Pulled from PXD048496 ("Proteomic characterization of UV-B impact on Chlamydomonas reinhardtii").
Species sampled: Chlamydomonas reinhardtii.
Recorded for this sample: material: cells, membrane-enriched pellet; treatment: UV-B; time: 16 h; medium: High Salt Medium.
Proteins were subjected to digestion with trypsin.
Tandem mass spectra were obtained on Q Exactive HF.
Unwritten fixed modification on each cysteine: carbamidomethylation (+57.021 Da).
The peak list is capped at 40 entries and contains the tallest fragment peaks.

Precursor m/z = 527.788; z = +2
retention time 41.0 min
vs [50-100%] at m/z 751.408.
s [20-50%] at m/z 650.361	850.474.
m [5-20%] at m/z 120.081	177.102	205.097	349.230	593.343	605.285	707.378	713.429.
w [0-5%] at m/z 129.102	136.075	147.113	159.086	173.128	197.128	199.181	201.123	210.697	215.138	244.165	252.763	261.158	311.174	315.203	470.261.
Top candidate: GFVTGGTFLR
Estimated probability: 90%
Mods: none
Chemical formula: C49H75N13O13
Explained intensity: 77%
Backbone bonds with an ion: 4 of 9
Species: Chlamydomonas reinhardtii
Order not fixed by the main ion series: G1-F2, G6-R10
Marked peaks: Imm-F (120.081) | int(VT-CO) (173.128) | a2 (177.102) | int(VT) (201.123) | b2 (205.097) | int(FL) (261.158) | y5 (593.343) | y6 (650.361) | y7 (751.408) | y8 (850.474)